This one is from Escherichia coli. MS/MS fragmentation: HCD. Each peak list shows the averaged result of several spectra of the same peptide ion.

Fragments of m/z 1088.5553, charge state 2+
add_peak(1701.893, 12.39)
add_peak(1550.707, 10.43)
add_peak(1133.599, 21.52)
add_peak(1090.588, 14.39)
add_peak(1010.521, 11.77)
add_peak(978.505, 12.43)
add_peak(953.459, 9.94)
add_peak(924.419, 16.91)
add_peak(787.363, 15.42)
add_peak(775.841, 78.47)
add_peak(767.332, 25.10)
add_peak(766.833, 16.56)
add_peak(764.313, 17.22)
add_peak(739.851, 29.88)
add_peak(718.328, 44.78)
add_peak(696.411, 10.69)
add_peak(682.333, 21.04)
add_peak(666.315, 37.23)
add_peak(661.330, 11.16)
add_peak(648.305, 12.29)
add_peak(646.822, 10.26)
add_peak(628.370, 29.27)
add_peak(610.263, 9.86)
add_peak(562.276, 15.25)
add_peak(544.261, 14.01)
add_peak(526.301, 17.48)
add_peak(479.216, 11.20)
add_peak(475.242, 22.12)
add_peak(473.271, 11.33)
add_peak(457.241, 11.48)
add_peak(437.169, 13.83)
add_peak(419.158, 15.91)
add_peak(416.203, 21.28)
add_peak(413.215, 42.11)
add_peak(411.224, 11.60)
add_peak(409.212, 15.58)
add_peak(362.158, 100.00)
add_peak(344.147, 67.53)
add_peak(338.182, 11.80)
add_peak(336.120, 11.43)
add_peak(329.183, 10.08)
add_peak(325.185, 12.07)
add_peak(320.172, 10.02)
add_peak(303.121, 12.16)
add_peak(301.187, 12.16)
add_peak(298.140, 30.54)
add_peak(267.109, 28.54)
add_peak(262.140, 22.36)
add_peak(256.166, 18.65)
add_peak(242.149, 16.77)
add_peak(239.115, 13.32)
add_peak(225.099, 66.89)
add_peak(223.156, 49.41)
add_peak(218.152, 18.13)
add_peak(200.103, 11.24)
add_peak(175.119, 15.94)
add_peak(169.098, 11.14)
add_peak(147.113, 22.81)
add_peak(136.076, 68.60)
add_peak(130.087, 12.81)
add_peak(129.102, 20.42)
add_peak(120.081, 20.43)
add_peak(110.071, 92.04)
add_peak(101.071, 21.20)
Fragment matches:
147.113 y_1
413.215 y_3
526.301 y_4
696.411 y_6
1701.893 y_15
225.099 b_2
362.158 b_3
475.242 b_4
562.276 b_5
953.459 b_8
129.102 y_1-H2O
130.087 y_1-NH3
344.147 b_3-H2O
544.261 b_5-H2O
320.172 internal-HIS-H2O
338.182 internal-HIS
479.216 internal-SVYE
110.071 imm H
136.076 imm Y
Call: SHHISVYEIVGEQ(+0.98)GLLHEK
Est. probability: 0.99
Modified residues: deamidation on Q13 | Matched intensity: 42% | Bond coverage: 9 of 18 | Protein: 6-phosphogluconolactonase (pgl, P52697) | Location: 296-314 | Protein's organism: Escherichia coli